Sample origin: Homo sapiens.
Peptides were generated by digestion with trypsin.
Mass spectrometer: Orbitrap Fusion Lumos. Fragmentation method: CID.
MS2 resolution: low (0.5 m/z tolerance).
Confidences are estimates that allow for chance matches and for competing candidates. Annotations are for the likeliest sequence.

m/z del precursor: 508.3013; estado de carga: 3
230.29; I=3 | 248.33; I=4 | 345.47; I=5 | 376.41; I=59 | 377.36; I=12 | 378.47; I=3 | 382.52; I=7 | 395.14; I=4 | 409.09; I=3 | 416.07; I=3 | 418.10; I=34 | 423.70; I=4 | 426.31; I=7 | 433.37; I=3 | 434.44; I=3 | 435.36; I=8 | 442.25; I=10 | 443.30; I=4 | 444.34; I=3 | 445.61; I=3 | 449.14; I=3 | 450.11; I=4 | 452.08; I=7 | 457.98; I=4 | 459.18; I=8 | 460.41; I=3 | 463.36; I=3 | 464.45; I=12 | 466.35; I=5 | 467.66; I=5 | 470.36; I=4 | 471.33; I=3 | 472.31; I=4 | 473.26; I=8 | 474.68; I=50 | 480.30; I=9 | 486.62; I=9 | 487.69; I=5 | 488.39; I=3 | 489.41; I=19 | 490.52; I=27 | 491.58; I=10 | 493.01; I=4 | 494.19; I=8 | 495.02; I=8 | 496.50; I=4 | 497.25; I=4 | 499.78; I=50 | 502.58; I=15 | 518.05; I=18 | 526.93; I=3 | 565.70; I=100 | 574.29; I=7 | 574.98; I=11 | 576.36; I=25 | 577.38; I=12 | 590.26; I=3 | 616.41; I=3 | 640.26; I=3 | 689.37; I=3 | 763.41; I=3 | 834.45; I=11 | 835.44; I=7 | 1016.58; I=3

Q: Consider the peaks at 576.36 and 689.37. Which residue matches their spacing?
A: The gap is 113.01, which matches leucine or isoleucine (L/I), residue mass 113.08.

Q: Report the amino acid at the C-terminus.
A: K, lysine.

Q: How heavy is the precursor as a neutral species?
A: In daltons, 1521.882, from (m/z − 1.00728) × 3.

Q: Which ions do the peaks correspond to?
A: [(376.41, "y1"), (489.41, "y2"), (576.36, "y3"), (689.37, "y4"), (616.41, "b4"), (763.41, "b5"), (834.45, "b6"), (418.10, "b6^2"), (474.68, "b7^2"), (518.05, "b8^2"), (565.70, "b9-18^2"), (502.58, "parent-18^3"), (377.36, "y1 M+1"), (577.38, "y3 M+1"), (835.44, "b6 M+1")]

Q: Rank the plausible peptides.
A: (+229.16)-DAAEFAISIK(+229.16) - 0.99

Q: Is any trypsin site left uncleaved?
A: Missed sites: 0.